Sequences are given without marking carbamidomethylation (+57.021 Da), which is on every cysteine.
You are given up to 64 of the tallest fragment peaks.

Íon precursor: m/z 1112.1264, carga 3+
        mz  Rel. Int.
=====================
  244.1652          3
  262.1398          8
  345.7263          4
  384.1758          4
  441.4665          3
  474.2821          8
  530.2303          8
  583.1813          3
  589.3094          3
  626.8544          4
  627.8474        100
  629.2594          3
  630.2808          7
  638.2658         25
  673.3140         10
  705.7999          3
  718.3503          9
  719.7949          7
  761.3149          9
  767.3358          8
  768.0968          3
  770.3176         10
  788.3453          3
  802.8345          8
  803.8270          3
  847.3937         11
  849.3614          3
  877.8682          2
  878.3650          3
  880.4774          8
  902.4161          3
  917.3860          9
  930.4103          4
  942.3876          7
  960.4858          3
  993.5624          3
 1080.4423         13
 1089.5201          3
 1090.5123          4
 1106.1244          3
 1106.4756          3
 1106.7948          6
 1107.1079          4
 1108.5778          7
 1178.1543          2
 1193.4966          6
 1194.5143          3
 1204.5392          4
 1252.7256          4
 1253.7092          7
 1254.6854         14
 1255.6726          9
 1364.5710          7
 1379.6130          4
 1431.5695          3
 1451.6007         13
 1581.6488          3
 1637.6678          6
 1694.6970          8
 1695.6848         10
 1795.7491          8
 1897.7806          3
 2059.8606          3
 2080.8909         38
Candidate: RTEQDHYETDYTTGGESCDELEEDWIR, 99%
PTMs: only the fixed ones; Mass error: -2.0 ppm; Matched intensity: 38%; Backbone bonds with an ion: 19 of 26; Taxon: Homo sapiens; Order not shown by the fragments: R1-D5, T9-D10, W25-R27
Labelled peaks:
474.28 → y3+
589.31 → y4+
718.35 → y5+
847.39 → y6+
960.49 → y7+
1089.52 → y8+
1204.54 → y9+
1364.57 → y10+
1451.60 → y11+
1637.67 → y13+
1694.70 → y14+
1795.75 → y15+
2059.86 → y17+
630.28 → b5+
767.34 → b6+
384.18 → b6++
930.41 → b7+
530.23 → b8++
638.27 → b10++
719.79 → b11++
770.32 → b12++
849.36 → b14++
877.87 → b15++
942.39 → b16++
629.26 → b10-H2O++
761.31 → b12-H2O++
902.42 → a7+
1106.12 → prec-H2O+++
878.37 → b15++ M+1

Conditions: The material is from Homo sapiens. Recorded for this sample: run type: fraction series; strain: Hep3B; material: cells; health: hepatocellular carcinoma; method: Q Exactive, data-dependent LC-MS/MS; fraction: fraction 16. MS2 fragmentation method: HCD.